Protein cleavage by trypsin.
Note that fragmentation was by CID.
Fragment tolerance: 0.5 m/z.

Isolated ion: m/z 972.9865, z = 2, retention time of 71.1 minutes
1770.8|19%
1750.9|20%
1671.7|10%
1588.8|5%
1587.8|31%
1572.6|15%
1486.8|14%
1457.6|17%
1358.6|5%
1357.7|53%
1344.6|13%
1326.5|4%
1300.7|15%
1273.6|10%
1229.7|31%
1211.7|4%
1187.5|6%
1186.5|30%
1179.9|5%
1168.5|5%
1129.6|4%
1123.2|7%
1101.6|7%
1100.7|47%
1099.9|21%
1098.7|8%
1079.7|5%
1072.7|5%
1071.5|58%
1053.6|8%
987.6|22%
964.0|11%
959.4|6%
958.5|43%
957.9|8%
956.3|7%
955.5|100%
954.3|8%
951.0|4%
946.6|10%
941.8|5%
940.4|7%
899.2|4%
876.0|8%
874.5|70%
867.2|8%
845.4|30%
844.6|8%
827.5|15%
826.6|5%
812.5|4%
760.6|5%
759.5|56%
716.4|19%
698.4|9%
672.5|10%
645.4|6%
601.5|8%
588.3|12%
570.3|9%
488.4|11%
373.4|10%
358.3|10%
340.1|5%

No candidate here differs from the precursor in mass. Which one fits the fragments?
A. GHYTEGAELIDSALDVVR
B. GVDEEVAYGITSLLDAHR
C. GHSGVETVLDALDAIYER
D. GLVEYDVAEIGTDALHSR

Result: A, GHYTEGAELIDSALDVVR. Ion types: b and y; matched: 29 for A, 1 for B, 4 for C and 3 for D.

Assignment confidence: 99%
Annotation:
874.5,y8
1071.5,b10
759.5,y7
1357.7,y13
1100.7,y10
958.5,b9
1229.7,y11
1587.8,y15
845.4,b8
1186.5,b11
987.6,y9
1750.9,y16
716.4,b7
1770.8,b17
1457.6,b14
827.5,b8-H2O or b16-H2O²⁺
1300.7,y12
1572.6,b15
1486.8,y14
1344.6,b13
588.3,b5
488.4,y4
964.0,precursor-H2O²⁺
1671.7,b16
1273.6,b12
672.5,y6
358.3,b3
373.4,y3
698.4,b7-H2O
570.3,b5-H2O
601.5,y5
876.0,y16²⁺
1053.6,b10-H2O
867.2,y16-H2O²⁺
1101.6,y10 M+1
940.4,b9-H2O
645.4,b6
1187.5,b11 M+1
959.4,b9 M+1
1168.5,b11-H2O
1588.8,y15 M+1
760.6,y7 M+1
340.1,b3-H2O
1072.7,b10 M+1
1358.6,y13 M+1
1211.7,y11-H2O
1326.5,b13-H2O